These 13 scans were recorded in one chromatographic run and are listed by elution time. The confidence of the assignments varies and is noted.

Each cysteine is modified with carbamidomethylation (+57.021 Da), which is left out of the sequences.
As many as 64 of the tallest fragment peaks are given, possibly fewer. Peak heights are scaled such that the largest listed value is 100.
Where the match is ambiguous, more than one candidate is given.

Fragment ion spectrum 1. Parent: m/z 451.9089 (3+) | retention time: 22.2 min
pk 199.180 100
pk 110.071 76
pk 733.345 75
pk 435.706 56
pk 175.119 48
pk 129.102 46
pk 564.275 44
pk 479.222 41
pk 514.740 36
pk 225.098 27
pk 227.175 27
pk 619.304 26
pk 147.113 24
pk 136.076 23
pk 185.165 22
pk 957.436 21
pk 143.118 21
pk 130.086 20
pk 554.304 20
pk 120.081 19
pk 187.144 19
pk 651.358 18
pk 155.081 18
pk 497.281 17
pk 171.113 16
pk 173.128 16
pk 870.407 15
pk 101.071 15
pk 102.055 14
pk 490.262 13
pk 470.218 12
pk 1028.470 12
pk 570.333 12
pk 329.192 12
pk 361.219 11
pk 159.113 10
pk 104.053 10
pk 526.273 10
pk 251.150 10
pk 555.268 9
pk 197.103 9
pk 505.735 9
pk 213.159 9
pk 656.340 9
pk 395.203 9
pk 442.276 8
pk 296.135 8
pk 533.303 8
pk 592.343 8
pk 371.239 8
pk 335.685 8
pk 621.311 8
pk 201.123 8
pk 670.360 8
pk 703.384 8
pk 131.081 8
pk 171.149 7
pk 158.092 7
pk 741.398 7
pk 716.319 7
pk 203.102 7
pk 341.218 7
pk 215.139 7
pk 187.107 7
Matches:
  IIVASHNEESVR (99%)
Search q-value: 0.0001
Assigned peaks: {"175.12": "y1+", "361.22": "y3+", "490.26": "y4+", "619.30": "y5+", "733.35": "y6+", "870.41": "y7+", "435.71": "y7++", "957.44": "y8+", "479.22": "y8++", "1028.47": "y9+", "514.74": "y9++", "564.28": "y10++", "227.18": "b2+", "158.09": "y1-NH3+", "716.32": "y6-NH3+", "470.22": "y8-H2O++", "505.74": "y9-H2O++", "555.27": "y10-H2O++", "199.18": "a2+", "143.12": "int(VA-CO)", "159.11": "int(SV-CO)", "171.11": "int(VA)", "185.17": "int(IV-CO)", "187.11": "int(SV)", "197.10": "int(SH-CO)", "213.16": "int(IV)", "225.10": "int(SH)", "296.14": "int(ASH)", "395.20": "int(VASH)", "102.06": "immonium E", "110.07": "immonium H"}

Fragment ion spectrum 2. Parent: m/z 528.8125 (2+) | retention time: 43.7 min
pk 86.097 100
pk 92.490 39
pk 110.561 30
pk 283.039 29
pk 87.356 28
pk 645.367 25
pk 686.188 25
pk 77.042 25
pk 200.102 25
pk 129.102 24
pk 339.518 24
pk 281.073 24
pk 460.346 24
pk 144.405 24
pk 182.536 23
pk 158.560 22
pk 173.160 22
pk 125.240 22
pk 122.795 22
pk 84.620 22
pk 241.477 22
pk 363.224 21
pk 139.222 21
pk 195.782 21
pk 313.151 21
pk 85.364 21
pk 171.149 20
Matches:
  GAALVTAVAQR (60%)
Assigned peaks: {"645.37": "y6+", "200.10": "b3+", "86.10": "immonium L/I"}

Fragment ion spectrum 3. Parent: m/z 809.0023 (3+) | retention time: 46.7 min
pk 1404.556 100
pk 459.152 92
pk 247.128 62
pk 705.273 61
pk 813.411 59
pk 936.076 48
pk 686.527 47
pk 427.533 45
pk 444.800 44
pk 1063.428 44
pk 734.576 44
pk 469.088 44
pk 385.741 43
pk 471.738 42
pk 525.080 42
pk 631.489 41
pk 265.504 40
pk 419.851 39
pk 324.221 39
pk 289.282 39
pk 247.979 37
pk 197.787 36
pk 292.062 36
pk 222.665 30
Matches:
  GTTENTGNPSSESTDNKPDMDLD (60%)
Assigned peaks: {"247.13": "y2+", "705.27": "y6+"}

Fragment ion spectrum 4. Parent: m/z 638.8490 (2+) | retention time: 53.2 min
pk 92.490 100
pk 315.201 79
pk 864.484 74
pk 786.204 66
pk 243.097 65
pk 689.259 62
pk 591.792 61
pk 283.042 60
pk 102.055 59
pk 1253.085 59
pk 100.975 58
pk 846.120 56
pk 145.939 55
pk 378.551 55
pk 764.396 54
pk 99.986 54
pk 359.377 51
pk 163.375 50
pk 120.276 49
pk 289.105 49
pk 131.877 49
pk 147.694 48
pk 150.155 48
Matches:
  [Acetyl]-AEVAPAAPAAAPAK (60%)
Assigned peaks: {"315.20": "y3+", "864.48": "y10+", "243.10": "b2+", "102.06": "immonium E"}

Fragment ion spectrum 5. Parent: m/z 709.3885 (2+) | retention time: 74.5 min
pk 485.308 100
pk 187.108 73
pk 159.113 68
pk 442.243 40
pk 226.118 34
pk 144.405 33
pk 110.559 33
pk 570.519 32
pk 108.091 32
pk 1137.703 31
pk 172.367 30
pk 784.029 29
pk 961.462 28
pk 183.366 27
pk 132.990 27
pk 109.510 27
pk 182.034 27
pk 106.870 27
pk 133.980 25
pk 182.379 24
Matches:
  SVLQQDVYPQIK (60%)
Assigned peaks: {"485.31": "y4+", "187.11": "b2+", "159.11": "a2+"}

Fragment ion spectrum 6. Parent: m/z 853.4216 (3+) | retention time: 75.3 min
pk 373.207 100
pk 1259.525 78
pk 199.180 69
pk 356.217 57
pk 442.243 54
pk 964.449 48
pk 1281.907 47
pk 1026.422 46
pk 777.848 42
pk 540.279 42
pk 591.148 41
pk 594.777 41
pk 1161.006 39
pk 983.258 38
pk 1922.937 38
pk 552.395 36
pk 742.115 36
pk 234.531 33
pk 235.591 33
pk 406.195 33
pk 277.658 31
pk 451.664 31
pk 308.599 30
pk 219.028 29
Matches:
  ILEYIPVTNQKPDTEEAEDPEK (60%)
Assigned peaks: {"373.21": "y3+", "1259.53": "y11+", "356.22": "b3+", "199.18": "a2+", "406.20": "int(LEY)", "540.28": "int(PVTNQ)"}

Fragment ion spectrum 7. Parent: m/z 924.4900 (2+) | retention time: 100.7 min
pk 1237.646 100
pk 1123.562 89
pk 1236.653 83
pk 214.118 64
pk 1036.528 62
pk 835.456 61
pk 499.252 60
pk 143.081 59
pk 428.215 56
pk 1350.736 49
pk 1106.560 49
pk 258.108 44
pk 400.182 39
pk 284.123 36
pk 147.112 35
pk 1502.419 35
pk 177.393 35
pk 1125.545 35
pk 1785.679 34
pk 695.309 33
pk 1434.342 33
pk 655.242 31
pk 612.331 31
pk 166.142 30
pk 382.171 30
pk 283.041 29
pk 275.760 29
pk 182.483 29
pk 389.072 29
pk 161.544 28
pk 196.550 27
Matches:
  AAAADVILSSNPSYIEVK (99%)
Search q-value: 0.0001
Assigned peaks: {"147.11": "y1+", "835.46": "y7+", "1036.53": "y9+", "1123.56": "y10+", "1236.65": "y11+", "143.08": "b2+", "214.12": "b3+", "400.18": "b5+", "499.25": "b6+", "612.33": "b7+", "382.17": "b5-H2O+", "258.11": "int(AAD)", "1237.65": "y11+ iso1"}

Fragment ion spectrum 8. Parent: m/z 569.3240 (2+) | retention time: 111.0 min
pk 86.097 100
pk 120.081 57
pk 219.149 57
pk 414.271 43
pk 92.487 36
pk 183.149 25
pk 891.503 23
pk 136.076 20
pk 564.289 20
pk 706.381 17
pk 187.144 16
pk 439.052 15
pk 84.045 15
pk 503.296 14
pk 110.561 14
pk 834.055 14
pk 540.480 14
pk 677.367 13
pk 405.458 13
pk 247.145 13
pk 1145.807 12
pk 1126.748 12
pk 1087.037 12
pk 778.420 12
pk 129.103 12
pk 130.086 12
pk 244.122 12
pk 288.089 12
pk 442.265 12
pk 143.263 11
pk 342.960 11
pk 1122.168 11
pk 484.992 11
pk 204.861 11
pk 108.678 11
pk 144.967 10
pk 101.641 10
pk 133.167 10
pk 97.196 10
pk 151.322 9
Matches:
  FVLTLANGRF (90%)
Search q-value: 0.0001
Assigned peaks: {"564.29": "y5+", "677.37": "y6+", "778.42": "y7+", "891.50": "y8+", "247.15": "b2+", "219.15": "a2+", "86.10": "immonium L/I", "120.08": "immonium F"}

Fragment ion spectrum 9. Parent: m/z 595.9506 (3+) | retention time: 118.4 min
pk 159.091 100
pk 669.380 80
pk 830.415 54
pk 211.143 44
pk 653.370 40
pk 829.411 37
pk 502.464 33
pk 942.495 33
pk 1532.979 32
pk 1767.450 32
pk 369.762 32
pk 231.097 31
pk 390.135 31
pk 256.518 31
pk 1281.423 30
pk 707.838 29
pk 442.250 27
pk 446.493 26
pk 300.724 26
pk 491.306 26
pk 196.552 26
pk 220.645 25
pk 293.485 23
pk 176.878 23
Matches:
  EELGNDWLCPHLFR (90%)
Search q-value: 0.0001
Assigned peaks: {"669.38": "y5+", "829.41": "y6+", "942.50": "y7+", "707.84": "y11++", "231.10": "a2+", "159.09": "immonium W"}

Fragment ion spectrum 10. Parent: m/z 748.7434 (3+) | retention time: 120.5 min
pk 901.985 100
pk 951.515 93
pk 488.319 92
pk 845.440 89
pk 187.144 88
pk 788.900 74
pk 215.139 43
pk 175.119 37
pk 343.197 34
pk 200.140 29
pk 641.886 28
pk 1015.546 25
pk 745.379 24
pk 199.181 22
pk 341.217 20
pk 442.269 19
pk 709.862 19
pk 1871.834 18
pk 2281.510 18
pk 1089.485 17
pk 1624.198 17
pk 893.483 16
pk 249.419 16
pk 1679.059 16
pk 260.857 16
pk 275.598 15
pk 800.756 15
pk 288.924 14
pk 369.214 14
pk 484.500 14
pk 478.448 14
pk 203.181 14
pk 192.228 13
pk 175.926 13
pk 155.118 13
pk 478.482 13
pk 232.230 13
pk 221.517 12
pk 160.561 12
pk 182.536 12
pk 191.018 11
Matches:
  TLQVLLSANESTLRDDISLR (90%)
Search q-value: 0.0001
Assigned peaks: {"175.12": "y1+", "488.32": "y4+", "709.86": "y12++", "745.38": "y13++", "788.90": "y14++", "845.44": "y15++", "901.99": "y16++", "951.52": "y17++", "1015.55": "y18++", "215.14": "b2+", "343.20": "b3+", "442.27": "b4+", "187.14": "a2+", "341.22": "int(LQV)"}

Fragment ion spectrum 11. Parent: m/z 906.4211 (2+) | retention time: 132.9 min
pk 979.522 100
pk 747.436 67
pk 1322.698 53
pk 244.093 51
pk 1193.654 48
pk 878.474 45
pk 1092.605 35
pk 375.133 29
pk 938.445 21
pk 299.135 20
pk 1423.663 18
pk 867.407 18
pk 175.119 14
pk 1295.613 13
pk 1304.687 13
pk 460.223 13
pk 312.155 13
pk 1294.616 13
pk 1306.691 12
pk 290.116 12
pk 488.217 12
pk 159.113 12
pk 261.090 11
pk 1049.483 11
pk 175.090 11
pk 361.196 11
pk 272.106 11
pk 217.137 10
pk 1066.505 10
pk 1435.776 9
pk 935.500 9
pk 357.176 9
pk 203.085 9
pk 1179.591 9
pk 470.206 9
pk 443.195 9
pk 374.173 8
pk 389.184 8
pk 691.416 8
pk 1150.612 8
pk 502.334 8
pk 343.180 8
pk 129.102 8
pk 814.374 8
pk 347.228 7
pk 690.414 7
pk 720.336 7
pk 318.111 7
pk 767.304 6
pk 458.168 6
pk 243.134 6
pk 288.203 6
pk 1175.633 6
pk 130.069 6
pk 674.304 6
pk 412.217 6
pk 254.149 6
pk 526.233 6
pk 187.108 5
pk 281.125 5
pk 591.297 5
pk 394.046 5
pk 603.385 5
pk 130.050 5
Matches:
  MASVEDLQAFEDELSK (99%)
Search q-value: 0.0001
Assigned peaks: {"347.23": "y3+", "591.30": "y5+", "720.34": "y6+", "867.41": "y7+", "938.45": "y8+", "1066.51": "y9+", "1179.59": "y10+", "1294.62": "y11+", "1423.66": "y12+", "203.09": "b2+", "290.12": "b3+", "389.18": "b4+", "129.10": "y1-H2O+", "1049.48": "y9-NH3+", "272.11": "b3-H2O+", "175.09": "a2+", "1295.61": "y11+ iso1"}
Likely interfering peptide: GGEMIETLTMGSTTLIR/2 at m/z 905.46, with y1+ 175.12, b3+ 244.09, y2+ 288.20, b4+ 375.13, b5+ 488.22, y4+ 502.33, y5+ 603.39, y6+ 690.41, y7+ 747.44, y8+ 878.47, y9+ 979.52, y10+ 1092.61, y11+ 1193.65, y12+ 1322.70, y13+ 1435.78

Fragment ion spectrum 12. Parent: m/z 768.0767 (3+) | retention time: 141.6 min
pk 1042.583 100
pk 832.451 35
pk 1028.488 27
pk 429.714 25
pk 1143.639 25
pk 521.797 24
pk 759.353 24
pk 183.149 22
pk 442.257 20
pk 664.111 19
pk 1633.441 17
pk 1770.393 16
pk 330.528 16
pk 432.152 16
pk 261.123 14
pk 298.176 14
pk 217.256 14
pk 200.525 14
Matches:
  QDLSSLDVSTLTPLSQEIISR (60%)
Assigned peaks: {"832.45": "y7+", "1042.58": "y9+", "521.80": "y9++", "1143.64": "y10+", "759.35": "b7+", "1028.49": "b10-H2O+", "298.18": "int(PLS)"}

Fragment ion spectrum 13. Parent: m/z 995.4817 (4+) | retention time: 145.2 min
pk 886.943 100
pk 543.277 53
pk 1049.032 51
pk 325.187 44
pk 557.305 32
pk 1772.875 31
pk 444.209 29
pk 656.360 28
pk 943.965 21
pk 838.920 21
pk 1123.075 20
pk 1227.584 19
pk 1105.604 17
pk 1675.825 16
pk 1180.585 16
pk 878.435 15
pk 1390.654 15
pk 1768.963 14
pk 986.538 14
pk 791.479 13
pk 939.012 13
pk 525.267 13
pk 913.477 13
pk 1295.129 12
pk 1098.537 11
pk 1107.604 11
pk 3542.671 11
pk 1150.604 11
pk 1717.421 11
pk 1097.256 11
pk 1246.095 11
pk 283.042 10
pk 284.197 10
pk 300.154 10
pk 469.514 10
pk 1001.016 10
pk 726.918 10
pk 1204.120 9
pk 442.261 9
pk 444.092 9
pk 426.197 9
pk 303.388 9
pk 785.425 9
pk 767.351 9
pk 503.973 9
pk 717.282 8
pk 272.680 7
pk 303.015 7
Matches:
  SGDLAVIQQGEEYVMDFPLNPPTEQDANEFRDIIK (90%)
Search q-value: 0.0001
Assigned peaks: {"791.48": "y6+", "1105.60": "y9+", "1675.83": "y14+", "1772.88": "y15+", "886.94": "y15++", "943.97": "y16++", "1049.03": "y18++", "1295.13": "y22++", "444.21": "b5+", "543.28": "b6+", "656.36": "b7+", "1098.54": "b11+", "1227.58": "b12+", "1390.65": "b13+", "878.44": "y15-NH3++", "426.20": "b5-H2O+", "525.27": "b6-H2O+", "284.20": "int(LAV)", "300.15": "int(DLA)", "325.19": "int(PLN)"}

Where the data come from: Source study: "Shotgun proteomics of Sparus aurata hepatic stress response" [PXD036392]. The sample was sourced from Sparus aurata. Sample conditions: material: liver; trial: overcrowding; time: 54 days. Protease used: trypsin. What were the spectra measured on? Q Exactive.